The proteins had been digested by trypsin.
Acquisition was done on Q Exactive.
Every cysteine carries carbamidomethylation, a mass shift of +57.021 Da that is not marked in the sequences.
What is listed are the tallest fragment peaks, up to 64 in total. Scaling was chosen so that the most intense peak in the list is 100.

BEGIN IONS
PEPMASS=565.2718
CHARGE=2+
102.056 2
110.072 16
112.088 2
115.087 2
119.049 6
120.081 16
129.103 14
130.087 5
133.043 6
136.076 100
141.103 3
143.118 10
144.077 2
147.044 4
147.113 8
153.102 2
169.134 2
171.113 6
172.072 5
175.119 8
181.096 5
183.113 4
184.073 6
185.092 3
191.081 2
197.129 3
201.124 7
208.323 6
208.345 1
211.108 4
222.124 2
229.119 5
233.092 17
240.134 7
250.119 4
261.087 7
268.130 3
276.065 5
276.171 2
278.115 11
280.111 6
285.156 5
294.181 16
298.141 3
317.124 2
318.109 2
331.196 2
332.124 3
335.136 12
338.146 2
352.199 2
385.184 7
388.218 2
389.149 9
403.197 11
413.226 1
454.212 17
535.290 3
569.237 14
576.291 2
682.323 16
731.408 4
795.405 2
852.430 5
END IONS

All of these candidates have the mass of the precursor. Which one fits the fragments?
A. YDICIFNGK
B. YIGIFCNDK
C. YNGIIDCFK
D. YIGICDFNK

C
b and y ions that find a matching peak: 1 for A, 1 for B, 9 for C and 1 for D.

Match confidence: 99%
Annotation: 147.113 [y1] | 294.181 [y2] | 454.212 [y3] | 569.237 [y4] | 682.323 [y5] | 795.405 [y6] | 852.430 [y7] | 278.115 [b2] | 335.136 [b3] | 129.103 [y1-H2O] | 130.087 [y1-NH3] | 276.171 [y2-H2O] | 261.087 [b2-NH3] | 317.124 [b3-H2O] | 318.109 [b3-NH3] | 250.119 [a2] | 143.118 [internal-GI-CO] | 144.077 [internal-NG-CO] | 171.113 [internal-GI] | 172.072 [internal-NG] | 201.124 [internal-ID-CO] | 229.119 [internal-ID] | 276.065 [internal-DC] | 285.156 [internal-NGI] | 389.149 [internal-IDC] | 120.081 [imm(F)] | 133.043 [imm(C(cam))] | 136.076 [imm(Y)]